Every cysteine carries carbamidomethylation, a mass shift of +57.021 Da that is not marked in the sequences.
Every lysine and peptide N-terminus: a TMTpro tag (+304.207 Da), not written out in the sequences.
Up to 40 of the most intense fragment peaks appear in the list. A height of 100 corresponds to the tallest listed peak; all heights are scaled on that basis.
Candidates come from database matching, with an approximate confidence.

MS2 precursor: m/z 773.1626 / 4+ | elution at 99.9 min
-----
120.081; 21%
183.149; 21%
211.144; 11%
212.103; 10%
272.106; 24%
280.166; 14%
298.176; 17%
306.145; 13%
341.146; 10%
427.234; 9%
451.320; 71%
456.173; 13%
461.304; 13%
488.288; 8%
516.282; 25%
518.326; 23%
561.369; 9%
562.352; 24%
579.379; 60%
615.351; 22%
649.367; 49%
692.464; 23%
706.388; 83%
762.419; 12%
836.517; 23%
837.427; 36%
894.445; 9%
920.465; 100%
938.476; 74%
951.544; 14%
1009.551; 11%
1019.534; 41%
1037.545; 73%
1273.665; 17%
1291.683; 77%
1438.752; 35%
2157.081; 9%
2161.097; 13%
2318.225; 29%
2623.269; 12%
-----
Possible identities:
1. GVGMGMTVPISFAVFPNEDGSLQK (almost certain, 99%)
Formula: C126[13C]14H223N29[15N]4O40S2 | Monoisotopic mass: 3088.6223 Da | Precursor mass error: -0.3 ppm | Matched intensity: 89% | Protein match: Heme-binding protein 1 (Hebp1, A0A9K3Y6Z3)
Assigned peaks: 120.081 [immonium F], 183.149 [int PI-CO], 211.144 [int PI], 212.103 [int PN], 280.166 [int TVP-H2O], 298.176 [int TVP], 306.145 [int SFA], 341.146 [int PNE], 451.320 [y1], 456.173 [int PNED], 461.304 [b2], 516.282 [int PISFA], 518.326 [b3], 561.369 [y2-H2O], 562.352 [y2-NH3], 579.379 [y2], 615.351 [int PISFAV], 649.367 [b4], 692.464 [y3], 706.388 [b5], 836.517 [y5], 837.427 [b6], 920.465 [b7-H2O], 938.476 [b7], 951.544 [y6], 1009.551 [a8], 1019.534 [b8-H2O], 1037.545 [b8], 1273.665 [y9-H2O], 1291.683 [y9], 1438.752 [y10]

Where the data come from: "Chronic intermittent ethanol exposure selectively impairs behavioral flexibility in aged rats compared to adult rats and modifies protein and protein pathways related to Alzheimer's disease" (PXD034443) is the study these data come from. organism=Rattus norvegicus. Conditions of this sample: material: hippocampus; time: aged (70 weeks old at start); tmt mix: ethanol gavage and water gavage rats; fraction: 15. The proteins had been digested by trypsin. Instrument used: Q Exactive HF.